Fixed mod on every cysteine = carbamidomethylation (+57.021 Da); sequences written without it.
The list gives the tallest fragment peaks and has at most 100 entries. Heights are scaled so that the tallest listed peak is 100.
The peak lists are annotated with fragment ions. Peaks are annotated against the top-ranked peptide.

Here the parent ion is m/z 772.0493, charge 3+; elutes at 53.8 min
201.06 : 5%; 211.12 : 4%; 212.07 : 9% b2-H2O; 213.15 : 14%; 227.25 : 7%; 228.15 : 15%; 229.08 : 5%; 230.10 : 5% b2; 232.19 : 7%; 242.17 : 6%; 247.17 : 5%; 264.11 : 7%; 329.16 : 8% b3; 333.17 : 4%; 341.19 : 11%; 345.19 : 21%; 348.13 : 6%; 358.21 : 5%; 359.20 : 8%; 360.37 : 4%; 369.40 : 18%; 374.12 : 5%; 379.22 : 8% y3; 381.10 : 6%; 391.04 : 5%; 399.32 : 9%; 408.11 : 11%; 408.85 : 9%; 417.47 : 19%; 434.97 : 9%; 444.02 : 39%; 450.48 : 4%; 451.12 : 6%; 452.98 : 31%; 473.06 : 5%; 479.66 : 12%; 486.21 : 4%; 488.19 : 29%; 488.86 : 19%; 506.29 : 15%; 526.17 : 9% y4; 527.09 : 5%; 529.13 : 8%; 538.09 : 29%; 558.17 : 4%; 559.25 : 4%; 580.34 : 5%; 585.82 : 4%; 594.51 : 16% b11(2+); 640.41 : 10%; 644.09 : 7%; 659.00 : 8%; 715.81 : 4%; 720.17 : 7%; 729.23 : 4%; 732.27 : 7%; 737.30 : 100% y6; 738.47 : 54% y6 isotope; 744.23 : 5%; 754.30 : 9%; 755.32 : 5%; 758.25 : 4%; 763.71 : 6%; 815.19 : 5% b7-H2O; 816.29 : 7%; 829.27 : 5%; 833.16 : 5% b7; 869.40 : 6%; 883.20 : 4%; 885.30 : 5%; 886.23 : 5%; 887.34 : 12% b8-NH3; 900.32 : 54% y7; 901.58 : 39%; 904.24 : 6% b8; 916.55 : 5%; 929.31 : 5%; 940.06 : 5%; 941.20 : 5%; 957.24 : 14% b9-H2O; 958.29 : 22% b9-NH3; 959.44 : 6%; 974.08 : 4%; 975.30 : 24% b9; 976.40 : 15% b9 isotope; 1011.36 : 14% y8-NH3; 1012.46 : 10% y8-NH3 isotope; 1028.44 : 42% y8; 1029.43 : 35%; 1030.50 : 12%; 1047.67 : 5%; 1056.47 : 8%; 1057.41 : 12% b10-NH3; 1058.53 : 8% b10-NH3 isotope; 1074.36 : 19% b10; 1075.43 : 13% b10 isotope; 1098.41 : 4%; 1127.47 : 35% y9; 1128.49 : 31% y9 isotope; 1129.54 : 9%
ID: QTVCENTAAVIVQYPNFFGR [99%]
PTMs: only the fixed ones; Chemical formula: C103H156N28O31S; Calculated mass: 2313.1212 Da; Explained intensity: 44%; Backbone bonds with an ion: 12 of 19; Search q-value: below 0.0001; Source protein: Probable glycine dehydrogenase (decarboxylating) subunit 1 (gcvPA, P54376); Residues: 200-219; Taxon: Bacillus subtilis; Observed mass: 2313.126 Da

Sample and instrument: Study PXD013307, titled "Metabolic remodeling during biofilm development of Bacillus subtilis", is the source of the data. Organism: Bacillus subtilis subsp. subtilis NCIB 3610 = ATCC 6051 = DSM 10. Protease used: trypsin. The experiment used HCD for fragmentation. Expect fragment mass errors of up to 0.5 m/z.